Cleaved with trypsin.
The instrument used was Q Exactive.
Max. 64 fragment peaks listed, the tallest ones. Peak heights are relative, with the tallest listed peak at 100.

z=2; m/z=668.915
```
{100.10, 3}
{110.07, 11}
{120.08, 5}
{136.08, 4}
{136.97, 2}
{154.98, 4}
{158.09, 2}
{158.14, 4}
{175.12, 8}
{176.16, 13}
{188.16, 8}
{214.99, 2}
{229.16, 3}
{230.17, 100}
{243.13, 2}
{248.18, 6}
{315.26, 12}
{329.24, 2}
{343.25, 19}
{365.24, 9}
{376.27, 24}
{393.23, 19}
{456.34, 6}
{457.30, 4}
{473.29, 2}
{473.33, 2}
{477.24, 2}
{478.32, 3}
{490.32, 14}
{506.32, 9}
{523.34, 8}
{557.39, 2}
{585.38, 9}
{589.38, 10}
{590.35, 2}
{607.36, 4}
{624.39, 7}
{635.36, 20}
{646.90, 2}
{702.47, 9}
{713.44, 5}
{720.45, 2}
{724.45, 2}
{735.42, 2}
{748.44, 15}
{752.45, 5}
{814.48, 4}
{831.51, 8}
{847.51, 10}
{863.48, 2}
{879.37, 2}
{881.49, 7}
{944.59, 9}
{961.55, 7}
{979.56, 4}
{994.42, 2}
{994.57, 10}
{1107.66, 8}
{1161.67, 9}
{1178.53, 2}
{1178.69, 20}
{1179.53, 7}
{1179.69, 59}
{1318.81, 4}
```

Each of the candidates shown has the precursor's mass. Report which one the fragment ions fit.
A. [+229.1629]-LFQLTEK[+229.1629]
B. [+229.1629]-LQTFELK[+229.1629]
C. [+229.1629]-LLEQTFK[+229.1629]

It is C, [+229.1629]-LLEQTFK[+229.1629].

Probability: 99%
Assignments: 230.17 = whole tag; 376.27 = y1; 343.25 = b1; 315.26 = a1; 994.57 = y6; 506.32 = y2-NH3; 585.38 = b3; 523.34 = y2; 624.39 = y3; 881.49 = y5; 961.55 = b6; 456.34 = b2; 752.45 = y4; 713.44 = b4; 120.08 = F immonium; 814.48 = b5; 607.36 = y3-NH3; 557.39 = a3; 735.42 = y4-NH3; 863.48 = y5-H2O